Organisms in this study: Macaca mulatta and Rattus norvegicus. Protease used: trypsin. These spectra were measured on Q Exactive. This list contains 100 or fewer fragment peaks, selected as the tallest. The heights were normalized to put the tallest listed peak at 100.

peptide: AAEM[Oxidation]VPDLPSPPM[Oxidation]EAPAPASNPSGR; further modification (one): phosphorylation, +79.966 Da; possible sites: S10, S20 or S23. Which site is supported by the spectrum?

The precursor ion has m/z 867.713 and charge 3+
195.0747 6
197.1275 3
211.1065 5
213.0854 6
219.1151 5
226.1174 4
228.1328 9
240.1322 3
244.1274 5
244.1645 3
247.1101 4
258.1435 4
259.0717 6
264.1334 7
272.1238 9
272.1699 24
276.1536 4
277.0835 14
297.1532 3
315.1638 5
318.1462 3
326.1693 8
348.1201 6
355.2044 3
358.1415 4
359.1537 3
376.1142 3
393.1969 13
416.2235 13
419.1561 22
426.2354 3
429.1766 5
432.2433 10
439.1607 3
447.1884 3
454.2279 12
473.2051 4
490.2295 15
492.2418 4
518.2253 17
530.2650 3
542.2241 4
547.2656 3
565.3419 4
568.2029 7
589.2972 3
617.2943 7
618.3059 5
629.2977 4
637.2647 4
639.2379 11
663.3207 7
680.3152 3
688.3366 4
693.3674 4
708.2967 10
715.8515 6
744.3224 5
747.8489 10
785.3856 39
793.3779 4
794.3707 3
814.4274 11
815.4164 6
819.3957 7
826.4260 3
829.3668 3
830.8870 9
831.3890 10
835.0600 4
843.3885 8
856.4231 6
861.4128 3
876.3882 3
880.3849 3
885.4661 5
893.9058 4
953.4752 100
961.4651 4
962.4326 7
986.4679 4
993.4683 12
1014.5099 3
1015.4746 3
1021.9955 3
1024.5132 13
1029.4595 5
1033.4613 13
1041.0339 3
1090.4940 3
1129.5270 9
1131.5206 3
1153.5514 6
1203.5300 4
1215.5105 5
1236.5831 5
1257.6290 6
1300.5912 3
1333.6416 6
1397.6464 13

S10 is the modified position, so the peptide reads AAEM[Oxidation]VPDLPS[Phospho]PPM[Oxidation]EAPAPASNPSGR. The ions y(8) at 785.3856, y(10) at 953.4752 and y(14) at 1397.6464 fit S10 and not S20. It is S10, and not S23, that fits y(8) at 785.3856, y(10) at 953.4752 and y(14) at 1397.6464.

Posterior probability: 0.90
Marked peaks: 197.1275 internal VP, 213.0854 internal PD, 219.1151 internal M[Oxidation]V-CO, 240.1322 internal APA, 244.1274 a(3), 247.1101 internal M[Oxidation]V, 259.0717 internal EM[Oxidation]-H2O, 272.1238 b(3), 277.0835 internal EM[Oxidation], 326.1693 internal PDL, 348.1201 internal AEM[Oxidation], 393.1969 y(8)++, 416.2235 y(4), 419.1561 b(4), 447.1884 internal AEM[Oxidation]V, 454.2279 b(5)-CH4SO, 473.2051 internal EM[Oxidation]VP, 490.2295 a(5), 518.2253 b(5), 530.2650 y(5), 542.2241 internal PPM[Oxidation]EA, 617.2943 y(6), 688.3366 y(7), 715.8515 y(15)-CH4SO++, 747.8489 y(15)++, 785.3856 y(8), 830.8870 y(17)-H3PO4++, 831.3890 y(17)-H3PO4++ isotope, 835.0600 parent-H3PO4+++, 843.3885 b(8), 856.4231 y(9), 953.4752 y(10), 993.4683 y(20)-H3PO4++, 1024.5132 y(11), 1153.5514 y(12), 1236.5831 y(13)-CH4SO, 1300.5912 y(13), 1333.6416 y(14)-CH4SO, 1397.6464 y(14)